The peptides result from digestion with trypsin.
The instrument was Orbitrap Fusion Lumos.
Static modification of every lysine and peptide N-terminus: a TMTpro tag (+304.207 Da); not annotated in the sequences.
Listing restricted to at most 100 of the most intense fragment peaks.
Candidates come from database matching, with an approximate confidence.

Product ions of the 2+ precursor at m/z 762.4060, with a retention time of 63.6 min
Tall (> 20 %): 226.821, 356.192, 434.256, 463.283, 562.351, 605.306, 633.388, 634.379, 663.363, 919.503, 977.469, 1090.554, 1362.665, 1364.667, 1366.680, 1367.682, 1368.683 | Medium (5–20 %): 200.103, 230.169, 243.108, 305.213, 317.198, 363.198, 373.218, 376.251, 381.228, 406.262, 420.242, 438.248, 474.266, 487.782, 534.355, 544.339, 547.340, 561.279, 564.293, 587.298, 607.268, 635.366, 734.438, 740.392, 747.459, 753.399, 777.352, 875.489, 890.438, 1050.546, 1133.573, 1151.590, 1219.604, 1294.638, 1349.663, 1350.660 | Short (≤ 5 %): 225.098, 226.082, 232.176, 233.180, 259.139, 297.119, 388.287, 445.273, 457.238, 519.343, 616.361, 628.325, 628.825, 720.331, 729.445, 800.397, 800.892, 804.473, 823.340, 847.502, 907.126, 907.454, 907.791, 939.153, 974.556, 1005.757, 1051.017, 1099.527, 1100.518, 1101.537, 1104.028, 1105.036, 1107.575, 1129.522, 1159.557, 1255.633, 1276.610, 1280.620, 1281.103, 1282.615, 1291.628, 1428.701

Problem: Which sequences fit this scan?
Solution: EISIGDMTPTR, 99%

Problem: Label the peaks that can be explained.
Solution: 373.218 y3+, 474.266 y4+, 605.306 y5+, 720.331 y6+, 777.352 y7+, 890.438 y8+, 977.469 y9+, 1090.554 y10+, 434.256 b1+, 547.340 b2+, 747.459 b4+, 804.473 b5+, 919.503 b6+, 1050.546 b7+, 1151.590 b8+, 259.139 y2-NH3+, 356.192 y3-NH3+, 457.238 y4-NH3+, 587.298 y5-H2O+, 616.361 b3-H2O+, 729.445 b4-H2O+, 1133.573 b8-H2O+, 406.262 a1+, 519.343 a2+, 753.399 prec-H2O++, 305.213 whole tag

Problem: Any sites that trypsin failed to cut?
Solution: It has none.

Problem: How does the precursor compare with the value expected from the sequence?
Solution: Since the calculated m/z is 762.4066, the error works out to -0.7 ppm.

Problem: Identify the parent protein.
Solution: Probable UDP-glucose 4-epimerase (Bd1678, Q6MMF5), residues 201 to 211.

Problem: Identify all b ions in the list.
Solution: b1, b2, b4, b5, b6, b7 and b8.